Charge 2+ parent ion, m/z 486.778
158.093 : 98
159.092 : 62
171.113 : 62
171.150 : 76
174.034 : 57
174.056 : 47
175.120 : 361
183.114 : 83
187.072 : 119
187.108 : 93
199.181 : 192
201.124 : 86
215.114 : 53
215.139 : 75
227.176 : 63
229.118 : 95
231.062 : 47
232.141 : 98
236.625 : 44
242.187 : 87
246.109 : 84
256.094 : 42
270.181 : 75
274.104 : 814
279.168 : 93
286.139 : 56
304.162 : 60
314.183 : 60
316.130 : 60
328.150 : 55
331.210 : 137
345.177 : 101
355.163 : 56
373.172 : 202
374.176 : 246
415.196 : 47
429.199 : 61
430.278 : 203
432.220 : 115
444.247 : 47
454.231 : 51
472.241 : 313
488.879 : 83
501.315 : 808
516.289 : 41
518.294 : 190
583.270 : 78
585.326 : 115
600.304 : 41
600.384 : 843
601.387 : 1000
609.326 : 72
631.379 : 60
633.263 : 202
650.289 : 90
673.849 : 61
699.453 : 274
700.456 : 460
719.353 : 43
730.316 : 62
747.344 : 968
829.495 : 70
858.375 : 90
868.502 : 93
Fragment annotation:
mz,ion
175.120,y1 +R
232.141,y2 +G
331.210,y3 +V
430.278,y4 +V
501.315,y5 +A
600.384,y6 +V
699.453,y7 +V
274.104,b3 +SGE
373.172,b4 +V
472.241,b5 +V
158.093,y1-NH3
215.114,y2-NH3
314.183,y3-NH3
256.094,b3-H2O
355.163,b4-H2O
454.231,b5-H2O
246.109,a3
345.177,a4
444.247,a5
171.113,int. VA
187.072,int. GE
201.124,int. EV-CO
229.118,int. EV
270.181,int. VVA
286.139,int. GEV
Top hit: SGEVVAVVGR
Assignment confidence: very strong, 99%
Also possible: none
Modifications: none
Molecular formula: C41H73N13O14
Matched intensity: 48%
Cleavages seen: 7 of 9
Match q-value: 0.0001
From protein: Putative ABC transporter (CrMRP2, Q50JT7)
Location: 447-456
Observed mass: 971.541 Da
Residues whose order the peaks leave open: S1-E3

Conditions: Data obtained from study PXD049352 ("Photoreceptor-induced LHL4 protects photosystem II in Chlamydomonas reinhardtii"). Biological source: Chlamydomonas reinhardtii. Digestion: trypsin. Measurements were performed with Orbitrap Exploris 480 as the instrument.